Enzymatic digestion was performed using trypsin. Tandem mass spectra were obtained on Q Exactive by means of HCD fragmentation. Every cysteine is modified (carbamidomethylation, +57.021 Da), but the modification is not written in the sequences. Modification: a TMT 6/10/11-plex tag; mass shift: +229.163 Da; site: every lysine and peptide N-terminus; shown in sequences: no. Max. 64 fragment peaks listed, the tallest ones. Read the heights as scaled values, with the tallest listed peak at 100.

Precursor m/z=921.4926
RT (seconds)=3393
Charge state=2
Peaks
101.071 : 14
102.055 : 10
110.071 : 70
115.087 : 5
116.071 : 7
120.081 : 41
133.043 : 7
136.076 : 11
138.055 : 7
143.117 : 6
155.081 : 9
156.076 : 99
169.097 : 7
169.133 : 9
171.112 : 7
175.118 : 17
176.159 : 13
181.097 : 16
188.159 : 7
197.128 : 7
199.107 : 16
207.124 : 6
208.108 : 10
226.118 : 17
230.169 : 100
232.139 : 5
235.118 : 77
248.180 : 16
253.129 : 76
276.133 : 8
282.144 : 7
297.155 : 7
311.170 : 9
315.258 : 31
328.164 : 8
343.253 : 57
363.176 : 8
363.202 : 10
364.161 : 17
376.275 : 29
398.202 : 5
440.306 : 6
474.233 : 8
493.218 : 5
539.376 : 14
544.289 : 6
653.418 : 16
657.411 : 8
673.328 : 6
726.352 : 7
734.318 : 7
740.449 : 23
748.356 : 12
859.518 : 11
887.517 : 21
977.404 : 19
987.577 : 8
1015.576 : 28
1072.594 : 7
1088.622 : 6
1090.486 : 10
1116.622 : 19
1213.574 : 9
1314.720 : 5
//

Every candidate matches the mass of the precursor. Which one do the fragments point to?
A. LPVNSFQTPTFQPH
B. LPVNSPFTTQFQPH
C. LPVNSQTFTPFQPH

Which one? A, LPVNSFQTPTFQPH.

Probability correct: 0.99
Peak assignments:
* 101.07 = immonium Q
* 110.07 = immonium H
* 120.08 = immonium F
* 156.08 = y_1
* 169.13 = internal PV-CO
* 171.11 = internal TP-CO
* 181.10 = internal TP-H2O
* 197.13 = internal PV
* 199.11 = internal TP
* 226.12 = internal QP
* 230.17 = cleaved tag
* 235.12 = y_2-H2O
* 253.13 = y_2
* 276.13 = internal FQ
* 311.17 = internal PVN
* 315.26 = a_1
* 343.25 = b_1
* 363.18 = y_3-H2O
* 364.16 = y_3-NH3
* 398.20 = internal PVNS
* 440.31 = b_2
* 474.23 = internal FQTP
* 539.38 = b_3
* 653.42 = b_4
* 673.33 = internal PVNSFQ
* 726.35 = y_6
* 740.45 = b_5
* 859.52 = a_6
* 887.52 = b_6
* 987.58 = a_7
* 1015.58 = b_7
* 1088.62 = a_8
* 1116.62 = b_8
* 1314.72 = b_10